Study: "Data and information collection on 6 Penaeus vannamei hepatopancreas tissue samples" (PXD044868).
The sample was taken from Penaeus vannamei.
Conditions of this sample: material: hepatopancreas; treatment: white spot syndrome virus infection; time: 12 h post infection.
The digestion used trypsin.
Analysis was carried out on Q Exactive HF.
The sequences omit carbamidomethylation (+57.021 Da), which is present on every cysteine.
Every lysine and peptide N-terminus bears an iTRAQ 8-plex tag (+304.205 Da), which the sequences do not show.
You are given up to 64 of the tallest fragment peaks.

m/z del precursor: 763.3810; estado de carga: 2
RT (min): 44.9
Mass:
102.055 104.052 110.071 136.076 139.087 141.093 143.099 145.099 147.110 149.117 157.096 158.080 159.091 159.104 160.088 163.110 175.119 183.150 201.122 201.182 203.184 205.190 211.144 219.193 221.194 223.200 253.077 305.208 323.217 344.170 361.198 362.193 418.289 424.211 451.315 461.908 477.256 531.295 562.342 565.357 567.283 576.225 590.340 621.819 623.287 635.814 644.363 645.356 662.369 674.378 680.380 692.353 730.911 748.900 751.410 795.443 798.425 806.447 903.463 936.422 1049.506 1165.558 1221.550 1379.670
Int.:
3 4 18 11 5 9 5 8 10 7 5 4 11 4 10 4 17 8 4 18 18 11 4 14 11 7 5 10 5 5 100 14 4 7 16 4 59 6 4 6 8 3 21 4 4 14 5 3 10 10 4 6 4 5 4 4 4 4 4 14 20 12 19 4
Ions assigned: 175.119 [y1], 361.198 [y2], 623.287 [y4], 936.422 [y7], 1049.506 [y8], 477.256 [b2], 590.340 [b3], 903.463 [b6], 1165.558 [b8], 344.170 [y2-NH3], 562.342 [a3], 183.150 [internal IP-CO], 211.144 [internal IP], 576.225 [internal PSEFD], 102.055 [imm E], 159.091 [imm W], 305.208 [tag ion]
Candidate: GDIPSEFDWR [0.98]
Modified residues: only the fixed ones; Formula: C62[13C]7H100N17[15N]O21; Matched intensity: 45%; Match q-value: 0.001; Species: Penaeus vannamei; Cleavage: one end was not made by the enzyme; Residues whose order the peaks leave open: G1-D2, P4-E6, F7-D8